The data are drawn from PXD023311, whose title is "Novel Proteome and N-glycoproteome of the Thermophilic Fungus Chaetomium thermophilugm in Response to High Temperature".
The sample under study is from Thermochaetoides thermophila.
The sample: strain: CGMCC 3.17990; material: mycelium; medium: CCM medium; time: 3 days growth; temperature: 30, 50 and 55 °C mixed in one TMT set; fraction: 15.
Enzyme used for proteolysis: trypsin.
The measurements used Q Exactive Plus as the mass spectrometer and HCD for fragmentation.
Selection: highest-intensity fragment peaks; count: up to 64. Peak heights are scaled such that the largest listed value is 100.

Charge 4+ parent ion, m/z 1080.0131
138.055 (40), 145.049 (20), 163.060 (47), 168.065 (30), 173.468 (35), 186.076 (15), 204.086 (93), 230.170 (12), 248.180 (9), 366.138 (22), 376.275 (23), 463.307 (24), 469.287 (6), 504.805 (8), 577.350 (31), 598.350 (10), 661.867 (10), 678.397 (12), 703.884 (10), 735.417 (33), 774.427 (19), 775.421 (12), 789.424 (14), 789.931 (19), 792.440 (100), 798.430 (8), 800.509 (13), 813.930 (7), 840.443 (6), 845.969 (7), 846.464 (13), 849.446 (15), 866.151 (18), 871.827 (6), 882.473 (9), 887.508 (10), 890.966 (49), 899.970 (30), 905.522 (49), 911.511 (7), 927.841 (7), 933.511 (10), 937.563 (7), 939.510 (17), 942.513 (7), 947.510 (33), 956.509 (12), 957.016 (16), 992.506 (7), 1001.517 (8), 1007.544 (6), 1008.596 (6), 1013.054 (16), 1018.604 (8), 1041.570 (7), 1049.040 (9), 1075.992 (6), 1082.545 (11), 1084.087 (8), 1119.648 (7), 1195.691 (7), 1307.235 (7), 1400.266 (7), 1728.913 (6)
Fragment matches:
376.275: y1 +K(tmt)
463.307: y2 +S
577.350: y3 +N
678.397: y4 +T
735.417: y5 +G
792.440: y6 +G
905.522: y7 +L
1018.604: y8 +I
1119.648: y9 +T
800.509: b6
937.563: b7 +H
469.287: b7++
1008.596: b8 +A
504.805: b8++
661.867: b11++ +ANE
798.430: b14++ +TAT
911.511: b16++ +IL
774.427: y6-H2O
887.508: y7-H2O
1084.087: y20-NH3++
789.424: b14-H2O++
845.969: b15-H2O++
846.464: b15-NH3++
138.055: oxonium HexNAc fragment
168.065: oxonium HexNAc-2H2O
186.076: oxonium HexNAc-H2O
204.086: oxonium HexNAc
366.138: oxonium HexHexNAc
871.827: Y0+++
939.510: Y1+++
1307.235: Y0++
230.170: intact tag
789.931: b14-H2O++ iso1
Putative peptide: (tmt)-LSGVTIHAAN(HexNAc2Hex8)ETATILGGTNSK(tmt) selected as M+1, 0.90
Mods: a TMT 6/10/11-plex tag on the N-terminus, an N-glycan of composition HexNAc2Hex8 on N10 and a TMT 6/10/11-plex tag on K22 | Chemical formula: C171[13C]8H301N31[15N]2O87 | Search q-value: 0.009 | Protein match: Putative FAD binding protein (CTHT_0046740, G0S9Q6) | Protein positions: 140-161 | Observed mass: 4316.023 Da (M+1 peak) | Order not fixed by the main ion series: L1-I6, A9-E11, T12-A13